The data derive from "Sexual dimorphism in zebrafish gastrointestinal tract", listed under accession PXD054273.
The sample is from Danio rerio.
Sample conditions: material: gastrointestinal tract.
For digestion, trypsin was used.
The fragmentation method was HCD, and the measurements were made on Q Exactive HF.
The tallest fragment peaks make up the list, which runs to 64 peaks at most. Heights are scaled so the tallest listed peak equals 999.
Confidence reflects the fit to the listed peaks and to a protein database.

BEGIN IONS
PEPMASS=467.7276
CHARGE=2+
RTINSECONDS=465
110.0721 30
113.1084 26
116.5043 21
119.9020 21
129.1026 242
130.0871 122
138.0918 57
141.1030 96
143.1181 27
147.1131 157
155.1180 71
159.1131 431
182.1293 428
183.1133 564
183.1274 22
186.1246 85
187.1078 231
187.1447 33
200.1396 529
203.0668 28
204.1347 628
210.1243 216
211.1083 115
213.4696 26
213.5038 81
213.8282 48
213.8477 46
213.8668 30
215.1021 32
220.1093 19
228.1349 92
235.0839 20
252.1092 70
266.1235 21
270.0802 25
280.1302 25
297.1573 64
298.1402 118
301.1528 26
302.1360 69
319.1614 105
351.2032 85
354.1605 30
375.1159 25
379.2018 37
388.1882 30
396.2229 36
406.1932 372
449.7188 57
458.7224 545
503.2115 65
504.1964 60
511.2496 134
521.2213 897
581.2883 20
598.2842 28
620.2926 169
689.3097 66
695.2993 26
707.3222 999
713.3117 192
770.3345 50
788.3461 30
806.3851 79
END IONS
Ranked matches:
* QVSVDSDGK (99%)
Chemical formula: C37H63N11O17; Theoretical neutral mass: 933.4403 Da; Protein match: Alpha-amylase (amy2al2, Q6DHR7); Stretches of unproven order: none
Assignments:
y1-H2O: 129.10
y1-NH3: 130.09
y1: 147.11
y2-H2O: 186.12
y2-NH3: 187.11
a2: 200.14
internal DS: 203.07
y2: 204.13
b2-H2O: 210.12
b2-NH3: 211.11
internal VD: 215.10
b2: 228.13
y5-H2O²⁺: 252.11
b3-H2O: 297.16
b3-NH3: 298.14
y3-H2O: 301.15
y3-NH3: 302.14
y3: 319.16
y7²⁺: 354.16
internal DSDG: 375.12
y4-H2O: 388.19
b4-H2O: 396.22
y4: 406.19
precursor-H2O²⁺: 458.72
y5-H2O: 503.21
y5-NH3: 504.20
b5-H2O: 511.25
y5: 521.22
b6-H2O: 598.28
y6: 620.29
y7-H2O: 689.31
y7: 707.32
b7-H2O: 713.31
b8-H2O: 770.33
b8: 788.35
y8: 806.39